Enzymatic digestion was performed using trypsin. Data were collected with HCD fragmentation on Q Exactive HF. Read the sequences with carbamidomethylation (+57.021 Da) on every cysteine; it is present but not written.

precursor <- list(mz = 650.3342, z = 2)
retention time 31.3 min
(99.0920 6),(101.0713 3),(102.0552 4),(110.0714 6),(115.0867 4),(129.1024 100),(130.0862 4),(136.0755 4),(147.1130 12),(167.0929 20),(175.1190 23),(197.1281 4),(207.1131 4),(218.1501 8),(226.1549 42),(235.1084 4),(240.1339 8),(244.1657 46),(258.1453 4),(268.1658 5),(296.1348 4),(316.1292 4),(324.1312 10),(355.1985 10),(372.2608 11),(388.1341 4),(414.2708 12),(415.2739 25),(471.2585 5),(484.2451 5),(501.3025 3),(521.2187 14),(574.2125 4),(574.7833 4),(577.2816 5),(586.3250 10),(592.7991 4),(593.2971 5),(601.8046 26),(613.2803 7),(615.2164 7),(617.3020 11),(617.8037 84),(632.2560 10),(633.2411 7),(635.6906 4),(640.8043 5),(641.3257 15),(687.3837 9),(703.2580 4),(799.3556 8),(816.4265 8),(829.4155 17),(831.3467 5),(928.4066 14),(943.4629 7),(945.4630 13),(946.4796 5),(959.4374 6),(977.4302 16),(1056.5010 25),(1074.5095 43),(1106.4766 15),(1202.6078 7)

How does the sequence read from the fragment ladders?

With m/z 650.3342 and charge 2+, the precursor has a neutral mass of 1298.654 Da.

The y ladder begins at 19.018 (water plus a proton) and is read from the C-terminus:
y1 147.1130: +128.0952 = K
y2 244.1657: +97.0527 = P
y3 372.2608: +128.0951 = K
y4 501.3025: +129.0417 = E
y5 687.3837: +186.0812 = W
y6 816.4265: +129.0428 = E
y7 945.4630: +129.0365 = E
y8 1074.5095: +129.0465 = E
y9 1202.6078: +128.0983 = K
From the last y ion up to MH+: 97.05 = P

Starting from a proton (1.007), the b series reads from the N-terminus:
b2 226.1549: +225.1476 = a gap that may be K + P (this step gives no order)
b3 355.1985: +129.0436 = E
b4 484.2451: +129.0466 = E
b5 613.2803: +129.0352 = E
b6 799.3556: +186.0753 = W
b7 928.4066: +129.0510 = E
b8 1056.5010: +128.0944 = K
Final b -> MH+ less water: 225.15 = a gap that may be K + P (this step gives no order)

The match is the peptide PKEEEWEKPK. Its calculated mass is 1298.651 Da.

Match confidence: near certain, 99%
Peak assignments: 147.1130: y1, 244.1657: y2, 372.2608: y3, 501.3025: y4, 687.3837: y5, 816.4265: y6, 945.4630: y7, 1074.5095: y8, 1202.6078: y9, 601.8046: y9^2, 226.1549: b2, 355.1985: b3, 484.2451: b4, 613.2803: b5, 799.3556: b6, 928.4066: b7, 1056.5010: b8, 577.2816: b9^2, 129.1024: y1-18, 130.0862: y1-17, 592.7991: y9-18^2, 593.2971: y9-17^2, 641.3257: parent-18^2, 388.1341: EEE internal, 574.2125: EEEW internal, 102.0552: imm E